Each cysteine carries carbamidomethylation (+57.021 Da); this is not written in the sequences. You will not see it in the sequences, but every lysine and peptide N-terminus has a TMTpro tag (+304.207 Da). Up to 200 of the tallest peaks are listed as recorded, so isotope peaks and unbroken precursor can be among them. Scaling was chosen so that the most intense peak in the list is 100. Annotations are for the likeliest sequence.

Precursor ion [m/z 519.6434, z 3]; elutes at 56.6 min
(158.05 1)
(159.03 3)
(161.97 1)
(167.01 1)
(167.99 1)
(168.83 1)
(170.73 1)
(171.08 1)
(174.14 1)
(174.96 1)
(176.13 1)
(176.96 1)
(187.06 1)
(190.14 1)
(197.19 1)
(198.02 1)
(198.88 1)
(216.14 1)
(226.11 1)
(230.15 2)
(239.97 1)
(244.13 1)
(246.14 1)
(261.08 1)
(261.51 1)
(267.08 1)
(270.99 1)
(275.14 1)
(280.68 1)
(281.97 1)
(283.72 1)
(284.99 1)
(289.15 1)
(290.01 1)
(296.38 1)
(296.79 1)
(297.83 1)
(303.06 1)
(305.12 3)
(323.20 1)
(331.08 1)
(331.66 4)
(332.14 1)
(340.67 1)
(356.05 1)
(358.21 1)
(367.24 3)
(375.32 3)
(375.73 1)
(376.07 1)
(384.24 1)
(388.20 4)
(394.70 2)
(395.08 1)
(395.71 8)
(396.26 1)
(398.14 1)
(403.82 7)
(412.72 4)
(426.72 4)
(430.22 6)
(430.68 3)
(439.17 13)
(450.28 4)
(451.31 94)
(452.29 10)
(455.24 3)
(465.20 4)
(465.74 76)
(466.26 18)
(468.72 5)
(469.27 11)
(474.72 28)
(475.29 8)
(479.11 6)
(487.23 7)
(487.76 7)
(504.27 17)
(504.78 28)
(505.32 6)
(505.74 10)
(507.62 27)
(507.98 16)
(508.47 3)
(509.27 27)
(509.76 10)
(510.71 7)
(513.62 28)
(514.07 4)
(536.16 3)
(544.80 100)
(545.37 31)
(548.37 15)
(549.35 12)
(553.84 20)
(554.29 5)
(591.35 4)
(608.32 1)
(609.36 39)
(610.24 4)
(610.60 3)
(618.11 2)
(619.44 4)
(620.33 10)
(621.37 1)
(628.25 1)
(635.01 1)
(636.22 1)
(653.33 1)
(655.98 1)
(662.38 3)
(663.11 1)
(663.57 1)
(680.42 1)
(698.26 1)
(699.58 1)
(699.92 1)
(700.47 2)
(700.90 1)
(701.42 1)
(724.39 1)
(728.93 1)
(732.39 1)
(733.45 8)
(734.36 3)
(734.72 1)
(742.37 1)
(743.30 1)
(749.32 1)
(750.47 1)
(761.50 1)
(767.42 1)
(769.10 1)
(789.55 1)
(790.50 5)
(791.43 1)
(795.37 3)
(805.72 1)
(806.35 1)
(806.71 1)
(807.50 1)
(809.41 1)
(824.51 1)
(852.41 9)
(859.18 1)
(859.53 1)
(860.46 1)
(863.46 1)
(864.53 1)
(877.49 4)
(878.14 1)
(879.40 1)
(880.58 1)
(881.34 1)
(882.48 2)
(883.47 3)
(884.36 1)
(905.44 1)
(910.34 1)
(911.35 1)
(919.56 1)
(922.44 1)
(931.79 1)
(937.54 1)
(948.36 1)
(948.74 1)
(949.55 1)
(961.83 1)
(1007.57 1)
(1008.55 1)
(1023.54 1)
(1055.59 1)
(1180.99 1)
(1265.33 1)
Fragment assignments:
m/z 451.31: y1
m/z 609.36: y3
m/z 412.72: y6(2+)
m/z 469.27: y7(2+)
m/z 620.33: b3
m/z 733.45: b4
m/z 790.50: b5
m/z 395.71: b5(2+)
m/z 877.49: b6
m/z 439.17: b6(2+)
m/z 474.72: b7(2+)
m/z 553.84: b9(2+)
m/z 591.35: y3-H2O
m/z 662.38: y4-H2O
m/z 430.22: b6-H2O(2+)
m/z 465.74: b7-H2O(2+)
m/z 509.27: b8-H2O(2+)
m/z 544.80: b9-H2O(2+)
m/z 504.27: y2-H2O or b2-NH3
m/z 513.62: p-H2O(3+)
m/z 452.29: y1+i
m/z 610.24: y3+i
m/z 621.37: b3+i
m/z 734.36: b4+i
m/z 791.43: b5+i
ID: DTVLGSASAK, probability 99%
Chemical formula: C55[13C]14H119N13[15N]4O22 | Mass error: +1.1 ppm | Explained intensity: 59% | Bond coverage: 6 of 9 | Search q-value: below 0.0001 | From protein: Cell division protein FtsZ (ftsZ, A0A291Q5K3) | Species: Streptomyces formicae

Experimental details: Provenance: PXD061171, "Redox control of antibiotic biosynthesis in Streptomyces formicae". Source organism: Streptomyces formicae. The sample: material: whole-cell biomass; medium: SFM agar; time: 5 days growth. The digest was prepared with trypsin. Note that the data were acquired on Orbitrap Eclipse with CID fragmentation. The fragment scans are low resolution (about ±0.5 m/z).